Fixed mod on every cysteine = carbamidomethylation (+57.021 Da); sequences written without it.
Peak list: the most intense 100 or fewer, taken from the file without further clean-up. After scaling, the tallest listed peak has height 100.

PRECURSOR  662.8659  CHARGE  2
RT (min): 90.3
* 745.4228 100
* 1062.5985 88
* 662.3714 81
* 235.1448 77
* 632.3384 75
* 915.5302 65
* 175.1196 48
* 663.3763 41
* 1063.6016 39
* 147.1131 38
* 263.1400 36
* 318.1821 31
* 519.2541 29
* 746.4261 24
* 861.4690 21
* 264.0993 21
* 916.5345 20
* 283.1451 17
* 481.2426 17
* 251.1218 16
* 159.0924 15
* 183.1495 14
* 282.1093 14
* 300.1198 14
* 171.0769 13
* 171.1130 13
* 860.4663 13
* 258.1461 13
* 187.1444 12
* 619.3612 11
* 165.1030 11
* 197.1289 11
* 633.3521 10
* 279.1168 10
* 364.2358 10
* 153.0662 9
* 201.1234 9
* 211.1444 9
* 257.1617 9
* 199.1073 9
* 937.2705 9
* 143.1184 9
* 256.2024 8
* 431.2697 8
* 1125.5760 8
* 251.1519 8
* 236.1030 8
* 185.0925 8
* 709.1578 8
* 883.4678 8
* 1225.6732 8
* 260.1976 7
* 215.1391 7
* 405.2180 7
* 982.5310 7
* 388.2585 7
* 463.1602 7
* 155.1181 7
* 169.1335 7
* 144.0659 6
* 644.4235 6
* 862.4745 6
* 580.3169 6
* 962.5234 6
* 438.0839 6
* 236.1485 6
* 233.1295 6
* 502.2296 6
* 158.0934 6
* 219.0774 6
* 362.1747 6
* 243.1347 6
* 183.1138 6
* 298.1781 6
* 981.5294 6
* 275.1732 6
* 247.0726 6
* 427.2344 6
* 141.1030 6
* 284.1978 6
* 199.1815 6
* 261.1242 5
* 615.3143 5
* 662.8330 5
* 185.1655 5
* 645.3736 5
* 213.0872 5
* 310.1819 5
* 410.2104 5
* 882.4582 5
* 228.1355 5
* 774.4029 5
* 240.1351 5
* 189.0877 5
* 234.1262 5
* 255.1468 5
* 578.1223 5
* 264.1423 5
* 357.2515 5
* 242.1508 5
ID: VYFK[Acetyl]ILNTER, probability 90%
PTMs: acetylation on K4 | Error: -1.1 ppm | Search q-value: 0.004 | Measured neutral mass: 1323.717 Da
Fragment assignments:
- 143.1184: imm. K(ac)
- 158.0934: y(1)-NH3
- 175.1196: y(1)
- 228.1355: int LN
- 235.1448: a(2)
- 236.1485: a(2) isotope
- 256.2024: int K[Acetyl]I-CO
- 263.1400: b(2)
- 264.1423: b(2) isotope
- 284.1978: int K[Acetyl]I
- 318.1821: int FK[Acetyl]
- 410.2104: b(3)
- 431.2697: int FK[Acetyl]I
- 481.2426: int YFK[Acetyl]
- 502.2296: y(4)-NH3
- 519.2541: y(4)
- 580.3169: b(4)
- 615.3143: y(5)-NH3
- 632.3384: y(5)
- 745.4228: y(6)
- 746.4261: y(6) isotope
- 915.5302: y(7)
- 916.5345: y(7) isotope
- 1062.5985: y(8)
- 1063.6016: y(8) isotope
- 1225.6732: y(9)

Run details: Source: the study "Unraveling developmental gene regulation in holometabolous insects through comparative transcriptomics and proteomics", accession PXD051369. Source organism: Bombyx mori. Recorded for this sample: material: whole animal; time: pupa, day 3 post-pupation; stage: pupa. Protease used: trypsin. The instrument was Orbitrap Exploris 480, and the fragmentation method was HCD.